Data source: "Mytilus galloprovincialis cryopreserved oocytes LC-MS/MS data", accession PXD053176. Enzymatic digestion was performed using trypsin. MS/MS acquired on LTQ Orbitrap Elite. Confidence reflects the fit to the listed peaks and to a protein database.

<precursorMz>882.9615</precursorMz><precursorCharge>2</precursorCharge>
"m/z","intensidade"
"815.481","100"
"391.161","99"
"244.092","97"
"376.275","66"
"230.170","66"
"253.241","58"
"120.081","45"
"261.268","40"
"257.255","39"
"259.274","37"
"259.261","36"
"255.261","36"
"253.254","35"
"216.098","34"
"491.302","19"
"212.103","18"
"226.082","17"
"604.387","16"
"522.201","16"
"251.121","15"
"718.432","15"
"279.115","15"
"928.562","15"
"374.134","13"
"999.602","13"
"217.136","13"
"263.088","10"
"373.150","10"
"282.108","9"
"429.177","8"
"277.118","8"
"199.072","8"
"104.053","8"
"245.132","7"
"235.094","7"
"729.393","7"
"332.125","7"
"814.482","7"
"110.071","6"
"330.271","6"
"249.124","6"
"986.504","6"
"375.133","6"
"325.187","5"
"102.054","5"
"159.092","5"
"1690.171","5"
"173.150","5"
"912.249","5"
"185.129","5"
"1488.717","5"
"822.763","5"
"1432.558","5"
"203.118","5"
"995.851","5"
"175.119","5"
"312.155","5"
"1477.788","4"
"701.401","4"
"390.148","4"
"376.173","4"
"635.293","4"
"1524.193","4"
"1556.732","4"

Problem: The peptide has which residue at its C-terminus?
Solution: K = lysine.

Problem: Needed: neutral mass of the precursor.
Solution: By the relation M = (m/z − 1.00728) × 2, M is 1763.908 Da.

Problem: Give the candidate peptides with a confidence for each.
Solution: NEFMMIALPNLDK[TMT6plex]
Probability correct: 99%

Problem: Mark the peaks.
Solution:
- y1, 376.28
- y2, 491.30
- y3, 604.39
- y4, 718.43
- y5, 815.48
- y6, 928.56
- y7, 999.60
- b2, 244.09
- b3, 391.16
- b4, 522.20
- y4-NH3, 701.40
- b2-H2O, 226.08
- b3-H2O, 373.15
- b3-NH3, 374.13
- a2, 216.10
- internal IA, 185.13
- internal PN, 212.10
- internal MI-CO, 217.14
- internal MM-CO, 235.09
- internal MI, 245.13
- internal EF-CO, 249.12
- internal FM-CO, 251.12
- internal MM, 263.09
- internal EF, 277.12
- internal FM, 279.12
- internal LPN, 325.19
- internal MMI, 376.17
- immonium E, 102.05
- immonium M, 104.05
- immonium F, 120.08
- whole tag, 230.17

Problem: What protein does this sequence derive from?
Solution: Kynurenine 3-monooxygenase (KMO, A0A8B6GCU5), residues 219 to 231 (other genes whose proteins hold it: 2).

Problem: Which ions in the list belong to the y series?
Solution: y1, y2, y3, y4, y5, y6 and y7.